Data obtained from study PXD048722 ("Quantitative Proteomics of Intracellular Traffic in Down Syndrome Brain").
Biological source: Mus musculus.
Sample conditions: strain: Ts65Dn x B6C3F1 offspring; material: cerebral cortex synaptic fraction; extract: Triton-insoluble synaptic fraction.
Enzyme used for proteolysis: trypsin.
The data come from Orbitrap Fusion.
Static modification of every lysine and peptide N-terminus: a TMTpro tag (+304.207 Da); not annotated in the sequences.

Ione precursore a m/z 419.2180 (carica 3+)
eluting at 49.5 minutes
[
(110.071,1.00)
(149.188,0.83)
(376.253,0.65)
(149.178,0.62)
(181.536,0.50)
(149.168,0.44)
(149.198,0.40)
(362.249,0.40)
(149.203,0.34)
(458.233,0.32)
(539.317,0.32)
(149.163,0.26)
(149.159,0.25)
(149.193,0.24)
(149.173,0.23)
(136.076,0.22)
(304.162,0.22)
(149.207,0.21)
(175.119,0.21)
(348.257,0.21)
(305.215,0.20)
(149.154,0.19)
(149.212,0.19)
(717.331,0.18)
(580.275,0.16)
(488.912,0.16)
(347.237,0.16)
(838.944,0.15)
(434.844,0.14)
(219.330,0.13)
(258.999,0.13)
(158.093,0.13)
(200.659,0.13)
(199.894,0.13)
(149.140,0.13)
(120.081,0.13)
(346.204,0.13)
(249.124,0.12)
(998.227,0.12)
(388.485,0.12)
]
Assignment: AYHFEER (95%)
Modified residues: only the fixed ones
Molecular formula: C51[13C]7H83N13[15N]2O16
Calculated monoisotopic mass: 1254.6318 Da
Error: +0.3 ppm
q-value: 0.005
Protein: Prickle-like protein 1 (Prickle1, Q3U5C7)
Protein's organism: Mus musculus
Order not fixed by the main ion series: F4-E5
Interpreted peaks:
[
(110.071,1.00) imm H
(149.188,0.83) ?
(376.253,0.65) b1
(149.178,0.62) ?
(181.536,0.50) ?
(149.168,0.44) ?
(149.198,0.40) ?
(362.249,0.40) ?
(149.203,0.34) ?
(458.233,0.32) ?
(539.317,0.32) b2
(149.163,0.26) ?
(149.159,0.25) ?
(149.193,0.24) ?
(149.173,0.23) ?
(136.076,0.22) imm Y
(304.162,0.22) y2
(149.207,0.21) ?
(175.119,0.21) y1
(348.257,0.21) a1
(305.215,0.20) cleaved tag
(149.154,0.19) ?
(149.212,0.19) ?
(717.331,0.18) y5
(580.275,0.16) y4
(488.912,0.16) ?
(347.237,0.16) ?
(838.944,0.15) ?
(434.844,0.14) ?
(219.330,0.13) ?
(258.999,0.13) ?
(158.093,0.13) y1-NH3
(200.659,0.13) ?
(199.894,0.13) ?
(149.140,0.13) ?
(120.081,0.13) imm F
(346.204,0.13) ?
(249.124,0.12) ?
(998.227,0.12) ?
(388.485,0.12) ?
]